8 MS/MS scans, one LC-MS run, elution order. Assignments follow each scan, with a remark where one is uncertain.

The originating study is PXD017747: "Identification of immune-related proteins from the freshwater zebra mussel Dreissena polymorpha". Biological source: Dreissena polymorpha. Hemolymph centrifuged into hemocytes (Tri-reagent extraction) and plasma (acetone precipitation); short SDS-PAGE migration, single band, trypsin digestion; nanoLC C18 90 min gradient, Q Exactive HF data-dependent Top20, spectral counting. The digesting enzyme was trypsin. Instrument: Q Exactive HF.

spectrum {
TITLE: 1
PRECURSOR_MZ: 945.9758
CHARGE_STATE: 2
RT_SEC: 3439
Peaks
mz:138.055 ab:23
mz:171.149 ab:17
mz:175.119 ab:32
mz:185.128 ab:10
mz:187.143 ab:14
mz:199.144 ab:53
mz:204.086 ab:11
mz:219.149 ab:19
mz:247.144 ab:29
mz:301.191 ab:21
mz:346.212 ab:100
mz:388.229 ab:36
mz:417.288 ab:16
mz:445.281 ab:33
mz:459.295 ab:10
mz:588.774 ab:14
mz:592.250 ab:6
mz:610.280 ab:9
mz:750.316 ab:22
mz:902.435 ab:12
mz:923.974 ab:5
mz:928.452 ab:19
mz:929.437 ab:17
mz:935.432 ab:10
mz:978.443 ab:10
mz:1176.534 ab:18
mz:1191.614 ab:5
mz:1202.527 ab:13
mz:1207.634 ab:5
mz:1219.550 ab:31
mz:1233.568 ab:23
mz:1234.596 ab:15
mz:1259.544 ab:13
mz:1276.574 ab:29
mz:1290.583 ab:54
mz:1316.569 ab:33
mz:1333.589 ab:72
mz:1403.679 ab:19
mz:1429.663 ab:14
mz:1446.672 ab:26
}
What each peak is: 346.212 is b3, 1333.589 is y13, 199.144 is b2, 1316.569 is y13-17, 445.281 is b4, 175.119 is y1, 1219.550 is y11, 1276.574 is y12, 247.144 is int(VF), 1446.672 is y14, 750.316 is y6, 219.149 is int(VF-28), 171.149 is a2, 417.288 is a4, 1259.544 is y12-17, 1202.527 is y11-17, 978.443 is y8, 459.295 is int(VFVI), 610.280 is y11(2+), 592.250 is y4
Possible peptides: {"VVFVIGGPGSGK(+43.01)GTQC(+57.02)ER": "strong, 90%"}
Monoisotopic mass: 1889.9418 Da
Intensity explained: 62%

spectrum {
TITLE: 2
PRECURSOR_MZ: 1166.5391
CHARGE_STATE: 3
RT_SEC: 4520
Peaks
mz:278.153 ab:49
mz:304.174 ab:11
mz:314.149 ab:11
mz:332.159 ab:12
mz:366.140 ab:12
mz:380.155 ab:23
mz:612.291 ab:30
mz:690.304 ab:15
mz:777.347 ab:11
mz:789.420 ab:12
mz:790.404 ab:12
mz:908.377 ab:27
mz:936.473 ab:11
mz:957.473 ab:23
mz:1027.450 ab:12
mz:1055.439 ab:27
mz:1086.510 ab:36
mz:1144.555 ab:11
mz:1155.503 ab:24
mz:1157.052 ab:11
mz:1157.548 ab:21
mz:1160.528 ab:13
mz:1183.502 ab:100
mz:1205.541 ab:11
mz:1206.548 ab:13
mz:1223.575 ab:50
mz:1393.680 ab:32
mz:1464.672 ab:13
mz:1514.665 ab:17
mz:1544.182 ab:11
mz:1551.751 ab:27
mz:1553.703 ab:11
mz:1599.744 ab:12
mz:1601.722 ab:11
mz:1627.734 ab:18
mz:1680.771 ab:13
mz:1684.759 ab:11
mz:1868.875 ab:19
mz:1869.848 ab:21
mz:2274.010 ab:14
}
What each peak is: 1183.502 is b9, 1223.575 is y10, 278.153 is y2, 1086.510 is y9, 1393.680 is y12, 612.291 is y10(2+), 1551.751 is y14, 908.377 is b7, 1055.439 is b8, 1155.503 is a9, 957.473 is y8, 1157.548 is y21(2+) 13C, 1868.875 is y17, 1627.734 is b13, 1514.665 is b12, 690.304 is b5, 1206.548 is y10-17, 1680.771 is y15, 332.159 is int(PSF), 1027.450 is a8, 1599.744 is a13, 314.149 is int(PSF-18), 777.347 is b6, 1684.759 is b14, 304.174 is b2, 1544.182 is b27-18(2+), 1205.541 is b21(2+), 1157.052 is y21(2+)
Possible peptides: {"FRC(+57.02)PESMFQPSFLGMESAGIHETTYNSIMK at M+2": "strong, 95%", "FRC(+57.02)PEAM(+15.99)FQPSFLGMESAGIHETTYNSIMK at M+2": "very weak, 5%"}
More than one peptide fits the precursor and some of the fragments.
Monoisotopic mass: 3494.5767 Da
Intensity explained: 80%

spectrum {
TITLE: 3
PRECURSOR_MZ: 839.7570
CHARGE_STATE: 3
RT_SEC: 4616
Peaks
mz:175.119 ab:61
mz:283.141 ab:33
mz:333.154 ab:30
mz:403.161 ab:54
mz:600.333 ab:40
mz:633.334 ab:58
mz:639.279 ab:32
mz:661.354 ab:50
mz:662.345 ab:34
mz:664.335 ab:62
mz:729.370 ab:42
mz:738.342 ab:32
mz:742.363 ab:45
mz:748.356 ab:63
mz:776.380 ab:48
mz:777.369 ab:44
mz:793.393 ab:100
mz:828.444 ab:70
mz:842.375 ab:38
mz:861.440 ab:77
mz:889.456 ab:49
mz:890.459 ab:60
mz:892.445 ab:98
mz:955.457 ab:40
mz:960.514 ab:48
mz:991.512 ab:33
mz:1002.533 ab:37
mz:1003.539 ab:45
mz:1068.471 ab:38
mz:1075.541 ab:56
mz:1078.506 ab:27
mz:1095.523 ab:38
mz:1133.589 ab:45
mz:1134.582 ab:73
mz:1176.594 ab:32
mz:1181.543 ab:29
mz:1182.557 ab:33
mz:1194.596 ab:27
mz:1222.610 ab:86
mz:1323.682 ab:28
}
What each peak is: 892.445 is y8, 828.444 is y8-64, 664.335 is y6, 403.161 is b3, 600.333 is y6-64, 1095.523 is b9, 842.375 is b7-17, 991.512 is y9, 1176.594 is y11, 333.154 is int(FGQ), 1078.506 is b9-17, 1194.596 is b10
Possible peptides: {"TDWLDGK(+43.01)HVVFGQVVEGM(+15.99)DVVK": "weak, 40%"}

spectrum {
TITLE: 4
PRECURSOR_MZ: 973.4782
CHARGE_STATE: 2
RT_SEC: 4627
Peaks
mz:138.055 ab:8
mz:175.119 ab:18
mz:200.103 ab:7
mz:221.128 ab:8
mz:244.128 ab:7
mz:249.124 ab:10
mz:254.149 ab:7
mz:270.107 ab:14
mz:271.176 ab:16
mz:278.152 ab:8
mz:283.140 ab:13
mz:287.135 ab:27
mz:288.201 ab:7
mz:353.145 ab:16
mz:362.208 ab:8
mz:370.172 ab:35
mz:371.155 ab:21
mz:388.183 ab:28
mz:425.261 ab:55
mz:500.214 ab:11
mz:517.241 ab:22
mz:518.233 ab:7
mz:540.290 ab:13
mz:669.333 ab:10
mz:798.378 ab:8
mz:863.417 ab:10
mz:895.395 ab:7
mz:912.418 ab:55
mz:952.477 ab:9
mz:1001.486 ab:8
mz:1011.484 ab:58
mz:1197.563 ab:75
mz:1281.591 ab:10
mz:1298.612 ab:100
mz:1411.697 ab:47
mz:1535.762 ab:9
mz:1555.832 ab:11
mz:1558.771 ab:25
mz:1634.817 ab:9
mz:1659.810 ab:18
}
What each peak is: 1298.612 is y10, 1197.563 is y9, 1011.484 is y8, 425.261 is y3, 912.418 is y7, 1411.697 is y11, 370.172 is b3-18, 388.183 is b3, 287.135 is b2, 1558.771 is y12, 517.241 is b4-18, 371.155 is b3-17, 175.119 is y1, 1659.810 is y13, 271.176 is y2-17, 270.107 is b2-17, 540.290 is y4, 249.124 is int(TF), 669.333 is y5, 1281.591 is y10-17, 362.208 is int(TFL), 798.378 is y6, 221.128 is int(TF-28), 288.201 is y2, 895.395 is y7-17
Possible peptides: {"DK(+43.01)TFLTWVNEEDHLR": "moderate, 70%", "(+43.01)-DKTFLTWVNEEDHLR": "very weak, 20%"}
Localization is not certain.

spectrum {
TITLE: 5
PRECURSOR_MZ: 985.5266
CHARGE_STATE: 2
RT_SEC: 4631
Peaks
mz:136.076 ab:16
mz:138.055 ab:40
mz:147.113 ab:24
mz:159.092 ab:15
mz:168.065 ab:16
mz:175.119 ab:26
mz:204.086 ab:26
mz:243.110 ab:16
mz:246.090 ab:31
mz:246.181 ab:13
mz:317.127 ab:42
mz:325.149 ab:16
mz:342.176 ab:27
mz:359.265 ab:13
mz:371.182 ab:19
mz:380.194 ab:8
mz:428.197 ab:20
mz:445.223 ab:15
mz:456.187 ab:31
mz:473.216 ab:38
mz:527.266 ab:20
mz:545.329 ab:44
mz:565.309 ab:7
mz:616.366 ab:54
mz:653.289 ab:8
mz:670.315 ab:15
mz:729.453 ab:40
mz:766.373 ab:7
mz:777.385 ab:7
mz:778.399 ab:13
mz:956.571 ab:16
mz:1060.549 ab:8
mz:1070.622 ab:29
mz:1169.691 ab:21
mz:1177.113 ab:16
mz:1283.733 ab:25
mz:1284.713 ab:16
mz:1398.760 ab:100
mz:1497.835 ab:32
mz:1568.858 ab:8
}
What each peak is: 1398.760 is y13, 616.366 is y6, 545.329 is y5, 317.127 is int(MNA), 729.453 is y7, 473.216 is b5, 1497.835 is y14, 246.090 is int(MN), 456.187 is b5-17, 1070.622 is y10, 342.176 is int(NNI), 147.113 is y1, 1169.691 is y11, 1284.713 is y12, 956.571 is y9, 445.223 is a5, 359.265 is y3, 246.181 is y2, 1568.858 is y15
Possible peptides: {"GVMNAVNN(+0.98)VNNIIAGELVK": "weak, 50%", "GVMNAVN(+0.98)NVNNIIAGELVK": "weak, 50%"}
Localization is not certain.

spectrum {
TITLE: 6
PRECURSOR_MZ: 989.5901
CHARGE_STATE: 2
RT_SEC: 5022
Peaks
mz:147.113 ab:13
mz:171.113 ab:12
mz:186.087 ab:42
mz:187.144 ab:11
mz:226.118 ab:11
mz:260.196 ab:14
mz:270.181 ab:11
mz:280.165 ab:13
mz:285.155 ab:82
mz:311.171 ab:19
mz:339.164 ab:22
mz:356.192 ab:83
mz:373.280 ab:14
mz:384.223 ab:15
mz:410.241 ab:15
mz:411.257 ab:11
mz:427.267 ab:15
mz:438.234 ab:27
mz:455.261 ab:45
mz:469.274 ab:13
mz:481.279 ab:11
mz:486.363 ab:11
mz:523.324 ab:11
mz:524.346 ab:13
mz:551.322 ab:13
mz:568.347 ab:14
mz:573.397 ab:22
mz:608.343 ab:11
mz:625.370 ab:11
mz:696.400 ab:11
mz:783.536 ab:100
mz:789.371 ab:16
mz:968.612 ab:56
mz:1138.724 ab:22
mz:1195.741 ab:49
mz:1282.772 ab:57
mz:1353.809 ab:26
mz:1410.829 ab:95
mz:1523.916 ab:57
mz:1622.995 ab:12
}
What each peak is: 783.536 is y7, 1410.829 is y15, 356.192 is b4, 285.155 is b3, 1282.772 is y13, 1523.916 is y16, 968.612 is y9, 1195.741 is y12, 455.261 is b5, 186.087 is b2, 438.234 is b5-17, 1353.809 is y14, 339.164 is b4-17, 1138.724 is y11, 573.397 is y5, 427.267 is a5, 384.223 is int(NVAV), 568.347 is b6, 373.280 is y3, 260.196 is y2, 147.113 is y1, 524.346 is int(PLSLL), 551.322 is b6-17, 1622.995 is y17, 171.113 is int(VA), 696.400 is b8, 608.343 is b7-17, 226.118 is int(QP), 625.370 is b7, 411.257 is int(PLSL), 486.363 is y4, 270.181 is int(VAV)
Possible peptides: {"ANVAVLGASGGIGQPLSLLLK": "very strong, 98%"}
Monoisotopic mass: 1977.1623 Da
Intensity explained: 90%

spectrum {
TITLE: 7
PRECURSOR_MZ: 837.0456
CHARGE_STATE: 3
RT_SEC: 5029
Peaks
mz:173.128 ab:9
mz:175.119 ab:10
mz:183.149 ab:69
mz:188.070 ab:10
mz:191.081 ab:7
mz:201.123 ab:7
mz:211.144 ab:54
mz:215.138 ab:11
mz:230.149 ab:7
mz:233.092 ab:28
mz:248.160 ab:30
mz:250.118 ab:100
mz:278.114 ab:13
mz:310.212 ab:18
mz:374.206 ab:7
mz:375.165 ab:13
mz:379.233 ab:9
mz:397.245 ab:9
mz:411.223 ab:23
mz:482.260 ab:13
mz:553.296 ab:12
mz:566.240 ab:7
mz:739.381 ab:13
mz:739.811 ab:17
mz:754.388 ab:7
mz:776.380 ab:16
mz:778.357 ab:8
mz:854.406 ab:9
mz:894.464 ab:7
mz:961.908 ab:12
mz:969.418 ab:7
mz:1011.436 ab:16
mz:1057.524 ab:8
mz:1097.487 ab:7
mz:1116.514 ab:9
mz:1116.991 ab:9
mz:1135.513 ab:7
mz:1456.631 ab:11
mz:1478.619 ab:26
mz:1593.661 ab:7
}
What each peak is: 250.118 is a2, 183.149 is int(PI-28), 211.144 is int(PI), 248.160 is y2, 1478.619 is y12, 411.223 is y3, 310.212 is int(PIV), 739.811 is y12(2+), 1011.436 is y17(2+), 375.165 is b3, 482.260 is y4, 278.114 is b2, 739.381 is y6, 961.908 is y16(2+), 553.296 is y5, 1116.514 is y19(2+), 397.245 is int(PIVS), 173.128 is int(SI-28), 854.406 is y7, 201.123 is int(SI), 969.418 is y8, 1097.487 is y9, 1593.661 is y13, 374.206 is int(YPI), 230.149 is y2-18
Possible peptides: {"NYPIVSIEDPFDQDDWAAYTK, carrying a sodium ion in place of a proton (+21.982 Da) at an undetermined site": "strong, 90%"}

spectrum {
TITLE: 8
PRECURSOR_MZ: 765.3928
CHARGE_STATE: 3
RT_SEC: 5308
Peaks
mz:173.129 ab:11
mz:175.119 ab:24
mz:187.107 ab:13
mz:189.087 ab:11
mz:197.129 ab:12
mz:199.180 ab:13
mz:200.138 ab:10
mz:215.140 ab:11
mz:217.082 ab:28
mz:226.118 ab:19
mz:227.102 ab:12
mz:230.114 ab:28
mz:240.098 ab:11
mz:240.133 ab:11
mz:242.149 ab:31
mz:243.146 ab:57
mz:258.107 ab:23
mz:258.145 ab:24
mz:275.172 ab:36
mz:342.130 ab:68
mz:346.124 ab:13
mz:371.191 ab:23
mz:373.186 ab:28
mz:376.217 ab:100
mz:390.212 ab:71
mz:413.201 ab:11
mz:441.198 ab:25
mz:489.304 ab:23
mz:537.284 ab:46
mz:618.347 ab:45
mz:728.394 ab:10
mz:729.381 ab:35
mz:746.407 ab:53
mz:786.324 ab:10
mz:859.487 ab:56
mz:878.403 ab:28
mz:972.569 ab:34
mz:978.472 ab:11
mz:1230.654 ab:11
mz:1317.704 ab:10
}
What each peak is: 376.217 is y3, 390.212 is b3, 342.130 is int(PED), 243.146 is b2, 859.487 is y7, 746.407 is y6, 537.284 is b4, 618.347 is y5, 275.172 is y2, 729.381 is y6-17, 972.569 is y8, 242.149 is int(IQ), 230.114 is int(TQ), 373.186 is b3-17, 878.403 is b7, 217.082 is int(SE), 441.198 is int(PEDV), 258.145 is y2-17, 371.191 is int(IQE), 258.107 is int(QE), 489.304 is y4, 226.118 is b2-17, 346.124 is int(SEE), 187.107 is int(VS), 197.129 is int(IT-18), 227.102 is int(PE), 240.098 is int(QE-18), 189.087 is int(SE-28), 1230.654 is y10, 215.140 is int(IT), 728.394 is y6-18, 1317.704 is y11
Possible peptides: {"AK(+43.01)FFPEDVSEELIQEITQK": "moderate, 75%", "(+43.01)-AKFFPEDVSEELIQEITQK": "very weak, 10%"}
Localization is not certain.